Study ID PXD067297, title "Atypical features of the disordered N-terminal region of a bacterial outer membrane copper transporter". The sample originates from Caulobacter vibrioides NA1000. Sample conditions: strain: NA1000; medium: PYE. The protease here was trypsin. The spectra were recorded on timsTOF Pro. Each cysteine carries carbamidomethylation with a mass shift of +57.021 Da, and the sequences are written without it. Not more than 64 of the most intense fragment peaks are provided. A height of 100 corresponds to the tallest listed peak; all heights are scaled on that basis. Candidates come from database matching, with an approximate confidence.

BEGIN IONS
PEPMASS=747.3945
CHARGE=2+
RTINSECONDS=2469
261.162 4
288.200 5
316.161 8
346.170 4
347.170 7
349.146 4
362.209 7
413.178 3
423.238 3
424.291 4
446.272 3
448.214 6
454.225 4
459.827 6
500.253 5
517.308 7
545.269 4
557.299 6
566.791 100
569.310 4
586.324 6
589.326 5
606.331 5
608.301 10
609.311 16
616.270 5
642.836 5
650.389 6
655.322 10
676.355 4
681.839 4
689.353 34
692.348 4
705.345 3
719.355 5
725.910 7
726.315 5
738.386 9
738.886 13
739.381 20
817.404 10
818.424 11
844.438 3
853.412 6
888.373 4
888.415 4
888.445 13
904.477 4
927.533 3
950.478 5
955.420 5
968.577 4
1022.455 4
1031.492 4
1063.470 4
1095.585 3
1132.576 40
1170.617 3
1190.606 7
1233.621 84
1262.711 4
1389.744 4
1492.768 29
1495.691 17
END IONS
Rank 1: LFTPFAQGDASIAR - almost certain
Molecular formula: C68H104N18O20; Calculated monoisotopic mass: 1492.7674 Da; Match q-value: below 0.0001; From protein: Sensory/regulatory protein RpfC (CCNA_03200, A0A0H3CB06); Residues: 367-380; Protein's organism: Caulobacter vibrioides
Assignments:
261.162 → b2
347.170 → internal FAQ
362.209 → b3
446.272 → y4
517.308 → y5
566.791 → y11^2
606.331 → b5
608.301 → y12-H2O^2
616.270 → internal PFAQGD
681.839 → y13-H2O^2
689.353 → y7
738.386 → parent-H2O^2
738.886 → parent-NH3^2
739.381 → parent-NH3^2 13C
817.404 → y8
844.438 → b8-H2O
888.445 → y9
1031.492 → b10-NH3
1132.576 → y11
1233.621 → y12